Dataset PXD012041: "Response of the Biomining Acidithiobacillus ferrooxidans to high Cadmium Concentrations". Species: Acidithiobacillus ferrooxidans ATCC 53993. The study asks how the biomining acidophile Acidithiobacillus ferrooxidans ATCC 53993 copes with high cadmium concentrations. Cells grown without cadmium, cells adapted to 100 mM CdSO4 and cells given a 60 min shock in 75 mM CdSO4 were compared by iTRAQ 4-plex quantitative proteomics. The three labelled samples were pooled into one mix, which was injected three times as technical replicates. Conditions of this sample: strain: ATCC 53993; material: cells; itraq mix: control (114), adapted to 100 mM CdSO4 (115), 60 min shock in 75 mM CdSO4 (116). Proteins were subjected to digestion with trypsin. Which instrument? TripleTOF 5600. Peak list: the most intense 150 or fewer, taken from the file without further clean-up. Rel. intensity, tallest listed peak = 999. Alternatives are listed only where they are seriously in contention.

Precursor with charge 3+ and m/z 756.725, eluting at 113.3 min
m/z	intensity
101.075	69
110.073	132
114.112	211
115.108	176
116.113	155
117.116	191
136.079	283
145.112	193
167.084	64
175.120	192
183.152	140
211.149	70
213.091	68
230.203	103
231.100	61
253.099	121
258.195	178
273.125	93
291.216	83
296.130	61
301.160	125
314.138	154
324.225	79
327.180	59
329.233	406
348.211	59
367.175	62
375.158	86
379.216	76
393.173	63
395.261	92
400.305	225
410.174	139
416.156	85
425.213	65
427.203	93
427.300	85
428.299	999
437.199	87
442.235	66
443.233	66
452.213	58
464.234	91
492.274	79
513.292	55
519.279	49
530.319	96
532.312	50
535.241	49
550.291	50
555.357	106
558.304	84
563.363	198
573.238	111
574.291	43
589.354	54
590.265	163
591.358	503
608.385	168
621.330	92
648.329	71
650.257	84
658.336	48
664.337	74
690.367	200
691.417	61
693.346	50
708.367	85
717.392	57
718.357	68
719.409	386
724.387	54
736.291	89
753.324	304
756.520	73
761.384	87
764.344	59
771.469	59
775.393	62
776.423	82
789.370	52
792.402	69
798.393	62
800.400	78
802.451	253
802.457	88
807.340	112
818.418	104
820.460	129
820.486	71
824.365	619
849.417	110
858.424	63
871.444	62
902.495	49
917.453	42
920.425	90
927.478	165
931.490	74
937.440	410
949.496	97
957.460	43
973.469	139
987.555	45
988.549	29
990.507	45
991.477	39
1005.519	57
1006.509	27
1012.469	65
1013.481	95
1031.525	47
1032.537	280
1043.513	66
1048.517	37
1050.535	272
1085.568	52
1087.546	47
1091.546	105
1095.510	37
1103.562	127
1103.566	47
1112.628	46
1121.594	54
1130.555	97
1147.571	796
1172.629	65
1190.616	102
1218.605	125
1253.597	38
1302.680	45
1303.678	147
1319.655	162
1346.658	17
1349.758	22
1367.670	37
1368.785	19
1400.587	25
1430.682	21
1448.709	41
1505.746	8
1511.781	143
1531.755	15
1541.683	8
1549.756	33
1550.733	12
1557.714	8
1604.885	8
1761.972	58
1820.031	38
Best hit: (+144.10)-LAVYQTETAPLIAYYHDR
Probability correct: 0.99
Other candidates: none in contention
PTMs: an iTRAQ 4-plex tag on the N-terminus; Monoisotopic mass: 2267.1708 Da; Intensity explained: 55%; Bonds covered: 16 of 17; Organism: Acidithiobacillus ferrooxidans; Measured neutral mass: 2267.153 Da; Order taken from the database: H16-D17
Peak identities: {"428.30": "b3", "1147.57": "y9", "824.37": "y6", "591.36": "b4", "937.44": "y7", "329.23": "b2", "719.41": "b5", "753.32": "y5", "136.08": "immonium Y", "1032.54": "b8-H2O", "1050.54": "y8", "400.31": "a3", "114.11": "reporter ion", "563.36": "a4", "175.12": "y1", "117.12": "reporter ion", "258.20": "b1", "115.11": "reporter ion", "590.27": "y4", "1319.66": "y11", "116.11": "reporter ion", "410.17": "y3-NH3", "110.07": "immonium H", "820.46": "b6", "1218.61": "y10", "807.34": "y6-NH3", "573.24": "y4-NH3", "949.50": "b7", "1130.56": "y9-NH3", "427.20": "y3", "395.26": "int APLI", "920.43": "y7-NH3", "736.29": "y5-NH3", "802.46": "b6-H2O", "416.16": "int YHD", "324.23": "int PLI", "931.49": "b7-H2O", "393.17": "int YQT", "775.39": "y13^2", "691.42": "a5", "1121.59": "b9", "1103.57": "b9-H2O", "574.29": "y9^2", "1448.71": "y12", "1549.76": "y13", "1430.68": "y12-H2O", "1531.76": "y13-H2O"}